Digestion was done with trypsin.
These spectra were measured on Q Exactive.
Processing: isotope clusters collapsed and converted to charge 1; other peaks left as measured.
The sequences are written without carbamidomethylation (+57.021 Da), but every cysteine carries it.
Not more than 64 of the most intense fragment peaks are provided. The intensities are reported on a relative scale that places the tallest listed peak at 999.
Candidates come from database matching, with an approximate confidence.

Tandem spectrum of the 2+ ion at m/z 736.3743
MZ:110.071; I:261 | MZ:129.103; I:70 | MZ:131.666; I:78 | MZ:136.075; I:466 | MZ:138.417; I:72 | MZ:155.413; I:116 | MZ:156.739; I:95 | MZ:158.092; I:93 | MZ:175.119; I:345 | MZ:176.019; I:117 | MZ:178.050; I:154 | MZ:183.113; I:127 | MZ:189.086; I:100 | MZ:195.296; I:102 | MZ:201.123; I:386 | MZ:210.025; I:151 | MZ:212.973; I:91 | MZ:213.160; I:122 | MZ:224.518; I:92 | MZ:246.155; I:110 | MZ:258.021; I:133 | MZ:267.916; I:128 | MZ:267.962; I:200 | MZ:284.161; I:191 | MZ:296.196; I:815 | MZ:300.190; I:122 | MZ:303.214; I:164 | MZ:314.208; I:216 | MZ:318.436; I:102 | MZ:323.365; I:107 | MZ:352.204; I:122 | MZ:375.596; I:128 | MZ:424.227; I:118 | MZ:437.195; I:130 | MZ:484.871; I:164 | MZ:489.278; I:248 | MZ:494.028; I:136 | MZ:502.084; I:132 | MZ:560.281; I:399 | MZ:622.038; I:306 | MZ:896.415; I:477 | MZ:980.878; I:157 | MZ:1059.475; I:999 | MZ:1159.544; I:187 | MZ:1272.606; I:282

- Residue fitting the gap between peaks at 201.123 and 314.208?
  Difference 113.085, in line with leucine or isoleucine (L/I) (residue mass 113.084).

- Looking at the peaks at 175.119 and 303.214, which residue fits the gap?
  The gap comes to 128.095. The residue that fits is lysine (K), residue mass 128.095.

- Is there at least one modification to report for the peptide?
  No reportable modification.

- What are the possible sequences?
  ISLVYYEDGEKR
Probability: 99%

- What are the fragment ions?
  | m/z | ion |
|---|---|
| 136.075 | imm. Y |
| 158.092 | y1-NH3+ |
| 175.119 | y1+ |
| 183.113 | b2-H2O+ |
| 201.123 | b2+ |
| 213.160 | int(LV) |
| 296.196 | b3-H2O+ |
| 300.190 | int(SLV) |
| 303.214 | y2+ |
| 314.208 | b3+ |
| 489.278 | y4+ |
| 896.415 | y7+ |
| 1059.475 | y8+ |